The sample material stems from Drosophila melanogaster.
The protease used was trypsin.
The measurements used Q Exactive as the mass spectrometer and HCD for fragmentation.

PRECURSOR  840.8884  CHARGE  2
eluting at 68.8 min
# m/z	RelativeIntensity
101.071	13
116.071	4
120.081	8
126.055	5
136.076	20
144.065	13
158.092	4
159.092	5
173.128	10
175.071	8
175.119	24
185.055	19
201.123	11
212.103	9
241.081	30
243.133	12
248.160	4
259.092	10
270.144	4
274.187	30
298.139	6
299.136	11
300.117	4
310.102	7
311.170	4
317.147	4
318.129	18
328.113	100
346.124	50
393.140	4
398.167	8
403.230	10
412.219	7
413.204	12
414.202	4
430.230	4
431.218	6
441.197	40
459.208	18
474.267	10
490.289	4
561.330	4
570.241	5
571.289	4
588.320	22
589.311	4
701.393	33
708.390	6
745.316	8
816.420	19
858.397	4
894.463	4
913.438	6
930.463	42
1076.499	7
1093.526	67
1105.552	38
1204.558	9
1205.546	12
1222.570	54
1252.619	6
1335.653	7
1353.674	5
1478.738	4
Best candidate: (ac)-TDSLEYNDINAEVR (very strong)
Theoretical neutral mass: 1679.7639 Da
Matched intensity: 72%
Bond coverage: 12 of 13
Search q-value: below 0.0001
Protein: FACT complex subunit Ssrp1 (Ssrp, Q05344)
Neutral mass: 1679.762 Da
Stretches of unproven order: I9-N10
Peak identities: a1 at 116.071, imm(Y) at 136.076, b1 at 144.065, y1-NH3 at 158.092, int. SL-CO at 173.128, y1 at 175.119, int. SL at 201.123, b2-H2O at 241.081, int. LE at 243.133, b2 at 259.092, y2 at 274.187, a3 at 318.129, b3-H2O at 328.113, b3 at 346.124, int. YND at 393.140, y3 at 403.230, b4-H2O at 441.197, b4 at 459.208, y4 at 474.267, b5-H2O at 570.241, y6 at 701.393, y7 at 816.420, y8-NH3 at 913.438, y8 at 930.463, y9-NH3 at 1076.499, y9 at 1093.526, y10-H2O at 1204.558, y10-NH3 at 1205.546, y10 at 1222.570, y11 at 1335.653